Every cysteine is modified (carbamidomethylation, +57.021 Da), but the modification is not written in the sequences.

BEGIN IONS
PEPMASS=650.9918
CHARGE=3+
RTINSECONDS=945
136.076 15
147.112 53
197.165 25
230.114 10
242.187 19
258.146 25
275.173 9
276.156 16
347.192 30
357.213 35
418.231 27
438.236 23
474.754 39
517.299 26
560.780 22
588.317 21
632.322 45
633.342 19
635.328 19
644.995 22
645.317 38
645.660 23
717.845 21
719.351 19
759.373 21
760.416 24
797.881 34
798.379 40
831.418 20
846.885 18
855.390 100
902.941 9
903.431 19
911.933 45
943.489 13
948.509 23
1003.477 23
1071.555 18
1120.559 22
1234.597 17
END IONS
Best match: KLN[Deamidated]GTTTNGDSTKDVAAEK (prob. 0.55) / KLNGTTTN[Deamidated]GDSTKDVAAEK (prob. 0.40)
The fragments leave the site open.
From protein: Enolase-phosphatase E1 (A0A7M7Q3N3)
Protein's organism: Nasonia vitripennis
Observed mass: 1949.954 Da
Peak labels, assuming the first: y1 at 147.112, b2 at 242.187, b5++ at 258.146, y2 at 276.156, y3 at 347.192, b3 at 357.213, y4 at 418.231, y9++ at 474.754, y5 at 517.299, y11++ at 560.780, y6 at 632.322, precursor-H2O+++ at 644.995, precursor-NH3+++ at 645.317, b14++ at 717.845, y7 at 760.416, y16++ at 797.881, y16++ isotope at 798.379, b8 at 831.418, y17-NH3++ at 846.885, y17++ at 855.390, b18++ at 902.941, y18-NH3++ at 903.431, y18++ at 911.933, y9 at 948.509, b10 at 1003.477, y11 at 1120.559, y12 at 1234.597

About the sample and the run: The sample was obtained from Nasonia vitripennis. Protein digestion was performed with trypsin. The peptides were measured on Q Exactive HF.